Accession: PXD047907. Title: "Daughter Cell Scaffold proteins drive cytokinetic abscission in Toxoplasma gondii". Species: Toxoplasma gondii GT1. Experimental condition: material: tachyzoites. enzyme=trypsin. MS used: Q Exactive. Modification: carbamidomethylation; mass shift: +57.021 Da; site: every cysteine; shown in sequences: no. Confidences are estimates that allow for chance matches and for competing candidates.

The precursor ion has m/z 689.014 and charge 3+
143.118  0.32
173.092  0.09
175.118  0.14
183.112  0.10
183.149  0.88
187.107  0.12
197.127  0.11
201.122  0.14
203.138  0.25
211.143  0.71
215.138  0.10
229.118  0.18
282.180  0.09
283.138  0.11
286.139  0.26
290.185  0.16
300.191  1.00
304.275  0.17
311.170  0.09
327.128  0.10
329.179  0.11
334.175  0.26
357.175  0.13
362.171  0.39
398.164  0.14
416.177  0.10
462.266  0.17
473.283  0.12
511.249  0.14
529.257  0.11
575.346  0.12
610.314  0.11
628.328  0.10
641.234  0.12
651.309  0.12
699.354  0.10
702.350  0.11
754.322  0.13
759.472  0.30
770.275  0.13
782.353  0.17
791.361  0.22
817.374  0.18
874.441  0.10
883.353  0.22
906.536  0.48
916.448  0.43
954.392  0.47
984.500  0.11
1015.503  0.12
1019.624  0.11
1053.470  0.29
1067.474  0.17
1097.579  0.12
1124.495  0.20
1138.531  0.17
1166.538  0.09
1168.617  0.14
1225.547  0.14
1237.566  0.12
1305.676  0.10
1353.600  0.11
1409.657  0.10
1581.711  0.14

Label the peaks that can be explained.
{"201.122": "a2", "203.138": "y2", "229.118": "b2", "282.180": "y3-H2O", "286.139": "b3", "300.191": "y3", "329.179": "a4", "357.175": "b4", "511.249": "b6-H2O", "529.257": "b6", "610.314": "b7-H2O", "628.328": "b7", "782.353": "b16-H2O^2+", "791.361": "b16^2+", "916.448": "y9", "1409.657": "b14", "1581.711": "b16"}

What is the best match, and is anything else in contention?
LDGATAVALEAHEMGDLAPLA (99%)

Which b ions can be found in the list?
b2, b3, b4, b6, b7, b14 and b16.

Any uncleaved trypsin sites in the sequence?
Missed cleavages: none.

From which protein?
Actin depolymerizing factor ADF (ADF, O15902), residues 98 to 118.